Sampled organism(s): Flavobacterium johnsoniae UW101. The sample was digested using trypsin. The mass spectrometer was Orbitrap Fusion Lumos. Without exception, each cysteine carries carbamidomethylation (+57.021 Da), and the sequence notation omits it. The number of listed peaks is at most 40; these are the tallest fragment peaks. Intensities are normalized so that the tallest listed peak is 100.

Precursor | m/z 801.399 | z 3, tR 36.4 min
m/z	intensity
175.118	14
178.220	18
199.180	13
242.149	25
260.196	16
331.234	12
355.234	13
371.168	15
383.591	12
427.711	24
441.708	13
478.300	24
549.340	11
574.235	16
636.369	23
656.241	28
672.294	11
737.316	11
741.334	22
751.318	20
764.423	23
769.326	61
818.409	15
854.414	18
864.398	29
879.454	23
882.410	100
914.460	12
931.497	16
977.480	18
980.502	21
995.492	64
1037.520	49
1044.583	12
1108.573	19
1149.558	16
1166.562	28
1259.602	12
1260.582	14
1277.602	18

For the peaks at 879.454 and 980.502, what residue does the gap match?
A gap of 101.048 fits threonine (T), residue mass 101.048.

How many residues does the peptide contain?
The peptide is 22 residues long.

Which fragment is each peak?
260.20 y2, 331.23 y3, 478.30 y4, 549.34 y5, 636.37 y6, 764.42 y7, 879.45 y8, 980.50 y9, 1037.52 y10, 1166.56 y11, 656.24 b6, 769.33 b7, 882.41 b8, 441.71 b8 2+, 995.49 b9, 1108.57 b10, 1277.60 y12-NH3, 751.32 b7-H2O, 818.41 b8-CH4SO, 864.40 b8-H2O, 931.50 b9-CH4SO, 977.48 b9-H2O, 1044.58 b10-CH4SO, 741.33 a7, 854.41 a8, 242.15 internal-LQ, 355.23 internal-ILQ

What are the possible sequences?
EAM(+15.99)GHNLIILQEGTDQSAFALK
Assignment confidence: confident
Other possibilities: none found

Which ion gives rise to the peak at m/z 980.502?
m/z 980.502 is due to y9, that is, the last 9 residues (TDQSAFALK), charge 1+.

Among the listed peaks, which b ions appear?
b6, b7, b8, b9 and b10.

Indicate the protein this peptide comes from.
Blue (Type 1) copper domain protein (Fjoh_2412, A5FH82), residues 89 to 110.

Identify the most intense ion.
The signal at m/z 882.410 is annotated b8: the first 8 residues (EAMGHNLI), charge 1+.